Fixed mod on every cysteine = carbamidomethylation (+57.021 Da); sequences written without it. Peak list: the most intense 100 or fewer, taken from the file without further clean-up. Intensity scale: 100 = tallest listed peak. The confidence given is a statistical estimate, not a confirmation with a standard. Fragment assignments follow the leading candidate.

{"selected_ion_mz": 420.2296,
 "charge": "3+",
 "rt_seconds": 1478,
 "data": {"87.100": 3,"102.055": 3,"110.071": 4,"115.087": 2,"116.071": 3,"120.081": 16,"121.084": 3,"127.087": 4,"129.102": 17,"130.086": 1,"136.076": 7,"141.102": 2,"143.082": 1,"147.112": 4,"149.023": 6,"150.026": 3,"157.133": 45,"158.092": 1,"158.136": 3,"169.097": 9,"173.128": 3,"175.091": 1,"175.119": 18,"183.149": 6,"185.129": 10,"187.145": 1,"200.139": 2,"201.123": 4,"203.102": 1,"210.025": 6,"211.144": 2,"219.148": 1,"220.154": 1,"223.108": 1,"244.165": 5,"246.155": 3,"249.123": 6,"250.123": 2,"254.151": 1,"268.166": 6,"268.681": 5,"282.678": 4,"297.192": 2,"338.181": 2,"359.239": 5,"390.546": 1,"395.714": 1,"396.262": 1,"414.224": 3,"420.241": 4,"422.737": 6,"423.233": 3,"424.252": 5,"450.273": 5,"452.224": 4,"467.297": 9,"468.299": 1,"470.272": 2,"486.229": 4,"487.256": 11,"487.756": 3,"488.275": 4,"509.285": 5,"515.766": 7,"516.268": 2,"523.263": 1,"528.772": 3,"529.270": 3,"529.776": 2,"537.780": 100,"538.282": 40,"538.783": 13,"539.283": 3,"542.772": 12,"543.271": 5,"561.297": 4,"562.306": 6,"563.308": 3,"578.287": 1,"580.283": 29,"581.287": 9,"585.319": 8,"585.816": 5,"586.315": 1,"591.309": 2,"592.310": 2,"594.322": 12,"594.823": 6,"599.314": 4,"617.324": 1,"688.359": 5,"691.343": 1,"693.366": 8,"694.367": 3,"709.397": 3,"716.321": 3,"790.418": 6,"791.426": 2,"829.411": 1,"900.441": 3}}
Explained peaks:
y1 +R 175.119
y2 +A 246.155
y3 +L 359.239
y5 +EE 617.324
y6 +A 688.359
y7++ +R 422.737
y8++ +E 487.256
y9++ +T 537.780
y10++ +L 594.322
b2 +AL 185.129
b8 900.441
y1-NH3 158.092
y4-H2O 470.272
y5-H2O 599.314
y9-H2O++ 528.772
y10-H2O++ 585.319
b3-H2O 268.166
a2 157.133
precursor-H2O+++ 414.224
int(ERAE) 486.229
imm E 102.055
a2 iso1 158.136
y8++ iso1 487.756
y9-H2O++ iso1 529.270
y9-H2O++ iso2 529.776
y9++ iso1 538.282
y9++ iso2 538.783
y9++ iso3 539.283
y10-H2O++ iso1 585.816
y10-H2O++ iso2 586.315
y10++ iso1 594.823
Leading candidate: ALTERAEELAR (confidence 99%)
Calculated monoisotopic mass: 1257.6677 Da
Bonds covered: 9 of 10
Source protein: Aminopeptidase N (FRAAL1858, Q0RPM3)
Residues the ladder does not order: none

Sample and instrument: organism=Frankia alni. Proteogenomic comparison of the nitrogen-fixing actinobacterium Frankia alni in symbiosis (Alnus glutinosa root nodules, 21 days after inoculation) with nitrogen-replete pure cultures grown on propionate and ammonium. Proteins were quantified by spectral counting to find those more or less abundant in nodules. Conditions of this sample: strain: ACN14a. The proteins were cleaved with trypsin. What were the spectra measured on? Q Exactive HF.